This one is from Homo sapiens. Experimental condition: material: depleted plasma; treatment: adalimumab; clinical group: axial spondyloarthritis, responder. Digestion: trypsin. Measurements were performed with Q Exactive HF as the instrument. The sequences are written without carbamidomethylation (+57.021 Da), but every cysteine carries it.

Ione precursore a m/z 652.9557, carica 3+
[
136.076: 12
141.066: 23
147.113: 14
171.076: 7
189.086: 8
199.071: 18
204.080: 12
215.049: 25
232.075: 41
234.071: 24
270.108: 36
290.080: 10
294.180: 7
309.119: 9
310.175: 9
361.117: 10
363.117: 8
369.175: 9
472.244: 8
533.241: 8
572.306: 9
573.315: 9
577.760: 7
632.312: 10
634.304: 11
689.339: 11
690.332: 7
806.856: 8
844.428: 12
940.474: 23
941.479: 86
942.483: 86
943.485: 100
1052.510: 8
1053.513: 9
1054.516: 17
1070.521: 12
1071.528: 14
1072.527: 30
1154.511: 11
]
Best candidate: ESQSEEIDCNDKDLFK, 0.90
Chemical formula: C80H125N21O34S
Calculated mass: 1955.8419 Da
Bond coverage: 5 of 15
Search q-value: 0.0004
From protein: Kininogen-1 (KNG1, P01042)
Protein positions: 20-35
Neutral mass: 1955.845 Da
Stretches of unproven order: E1-Q3, S4-E6, D8-L14
Peak identities: b2-H2O at 199.071, y1 at 147.113, y10^2+ at 634.304, y9 at 1154.511, a2 at 189.086, y13^2+ at 806.856, y9^2+ at 577.760, y2 at 294.180